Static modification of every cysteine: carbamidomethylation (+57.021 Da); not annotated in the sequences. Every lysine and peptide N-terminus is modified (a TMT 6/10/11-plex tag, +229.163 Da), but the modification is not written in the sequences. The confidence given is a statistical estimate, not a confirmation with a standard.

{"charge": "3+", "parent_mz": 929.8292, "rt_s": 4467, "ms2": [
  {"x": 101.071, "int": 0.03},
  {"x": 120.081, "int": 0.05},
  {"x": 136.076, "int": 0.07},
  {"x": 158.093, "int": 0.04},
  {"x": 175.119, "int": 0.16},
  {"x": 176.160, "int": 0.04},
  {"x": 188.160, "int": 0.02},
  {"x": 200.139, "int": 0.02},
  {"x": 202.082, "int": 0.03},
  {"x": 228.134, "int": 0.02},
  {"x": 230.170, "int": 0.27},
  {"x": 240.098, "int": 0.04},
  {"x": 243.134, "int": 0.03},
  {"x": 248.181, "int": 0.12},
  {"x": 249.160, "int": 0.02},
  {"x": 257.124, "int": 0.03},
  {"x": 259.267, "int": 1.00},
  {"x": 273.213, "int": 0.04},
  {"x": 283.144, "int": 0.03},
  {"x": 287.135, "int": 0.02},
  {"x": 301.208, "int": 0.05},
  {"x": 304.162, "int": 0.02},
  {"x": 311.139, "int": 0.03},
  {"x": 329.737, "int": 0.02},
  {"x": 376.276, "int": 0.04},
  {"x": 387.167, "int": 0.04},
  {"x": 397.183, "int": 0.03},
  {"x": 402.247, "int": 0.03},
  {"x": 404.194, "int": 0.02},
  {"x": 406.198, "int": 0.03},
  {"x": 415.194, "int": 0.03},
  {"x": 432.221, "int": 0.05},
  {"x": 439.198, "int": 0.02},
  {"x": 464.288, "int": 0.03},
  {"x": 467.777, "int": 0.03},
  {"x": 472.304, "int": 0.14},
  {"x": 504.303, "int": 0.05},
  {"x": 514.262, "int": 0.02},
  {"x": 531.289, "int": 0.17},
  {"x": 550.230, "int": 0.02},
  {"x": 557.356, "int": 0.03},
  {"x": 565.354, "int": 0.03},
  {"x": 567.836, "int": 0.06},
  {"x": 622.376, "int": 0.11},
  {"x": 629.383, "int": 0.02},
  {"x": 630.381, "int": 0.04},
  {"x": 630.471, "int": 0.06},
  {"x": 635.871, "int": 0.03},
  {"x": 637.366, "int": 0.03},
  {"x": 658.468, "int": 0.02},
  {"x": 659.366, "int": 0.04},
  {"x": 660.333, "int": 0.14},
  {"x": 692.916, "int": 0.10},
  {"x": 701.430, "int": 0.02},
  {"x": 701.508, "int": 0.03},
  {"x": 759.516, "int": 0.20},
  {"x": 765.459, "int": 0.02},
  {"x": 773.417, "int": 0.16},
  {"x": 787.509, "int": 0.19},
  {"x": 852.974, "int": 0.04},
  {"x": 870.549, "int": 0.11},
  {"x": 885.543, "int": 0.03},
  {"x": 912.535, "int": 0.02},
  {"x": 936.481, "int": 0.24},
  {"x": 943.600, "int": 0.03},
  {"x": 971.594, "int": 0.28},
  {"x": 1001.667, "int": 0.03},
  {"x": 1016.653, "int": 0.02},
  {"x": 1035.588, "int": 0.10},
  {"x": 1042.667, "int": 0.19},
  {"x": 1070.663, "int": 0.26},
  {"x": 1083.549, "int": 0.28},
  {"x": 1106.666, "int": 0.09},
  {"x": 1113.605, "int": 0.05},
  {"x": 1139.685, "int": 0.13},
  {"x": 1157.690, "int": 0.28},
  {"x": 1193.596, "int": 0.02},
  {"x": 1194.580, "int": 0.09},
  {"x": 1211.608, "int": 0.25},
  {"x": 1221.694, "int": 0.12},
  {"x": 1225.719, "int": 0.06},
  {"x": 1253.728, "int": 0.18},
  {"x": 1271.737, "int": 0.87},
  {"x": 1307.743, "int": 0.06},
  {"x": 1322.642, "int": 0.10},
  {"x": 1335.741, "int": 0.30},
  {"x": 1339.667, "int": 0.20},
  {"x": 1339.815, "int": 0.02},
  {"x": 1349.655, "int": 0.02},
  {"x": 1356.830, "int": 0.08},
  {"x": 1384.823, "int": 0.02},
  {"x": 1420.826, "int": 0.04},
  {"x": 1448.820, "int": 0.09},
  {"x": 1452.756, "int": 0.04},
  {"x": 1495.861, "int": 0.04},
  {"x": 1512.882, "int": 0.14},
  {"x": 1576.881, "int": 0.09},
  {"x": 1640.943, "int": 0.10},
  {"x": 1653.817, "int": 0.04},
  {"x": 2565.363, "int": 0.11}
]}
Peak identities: y(1) +R 175.119, y(2) +E 304.162, y(3) +Q 432.221, y(4) +V 531.289, y(5) +E 660.333, y(6) +L 773.417, y(7) +Y 936.481, y(8) +F 1083.549, y(9) +Q 1211.608, y(10) +Q 1339.667, y(11) +I 1452.756, y(13) +SN 1653.817, b(1) +A 301.208, b(2) +K 658.468, b(2)(2+) 329.737, b(3) +E 787.509, b(4)(2+) +M[+15.9949] 467.777, b(5) +T 1035.588, b(6)(2+) +V 567.836, b(7) +S 1221.694, b(8) +N 1335.741, b(9) +I 1448.820, b(10) +Q 1576.881, b(11)(2+) +Q 852.974, y(1)-17 158.093, y(2)-17 287.135, y(3)-17 415.194, y(4)-17 514.262, y(9)-18 1193.596, y(9)-17 1194.580, y(10)-17 1322.642, b(4)-64 870.549, b(5)-64 971.594, b(6)-64 1070.663, b(7)-64 1157.690, b(8)-64 1271.737, b(8)-18(2+) 659.366, b(9)-64 1384.823, b(10)-64 1512.882, b(11)-64 1640.943, a(1) 273.213, a(2) 630.471, a(3) 759.516, a(8) 1307.743, a(9) 1420.826, internal-QQF 404.194, internal-YLE 406.198, internal-QFY 439.198, imm Q 101.071, imm F 120.081, imm Y 136.076, cleaved tag 230.170
Assignment: AKEM[+15.9949]TVSNIQQFYLEVQER [99%]
Modified residues: oxidation on M4 | Chemical formula: C117[13C]8H201N29[15N]2O38S | Monoisotopic mass: 2786.4679 Da | Mass error: -0.7 ppm | Intensity explained: 64% | Cleavages seen: 18 of 18 | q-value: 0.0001 | From protein: DEAD-box ATP-dependent RNA helicase CshA (cshA, P96614) | Protein positions: 208-226 | Observed mass: 2786.466 Da | Residues the ladder does not order: none

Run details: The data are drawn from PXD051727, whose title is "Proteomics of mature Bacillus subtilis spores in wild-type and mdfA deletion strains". In terms of species, the sample is from Bacillus subtilis PY79. Sample details: strain: PY79; material: mature spores; extract: high pH reversed-phase peptide fraction; fraction: 6. Proteins were proteolysed with trypsin. Run on Orbitrap Fusion.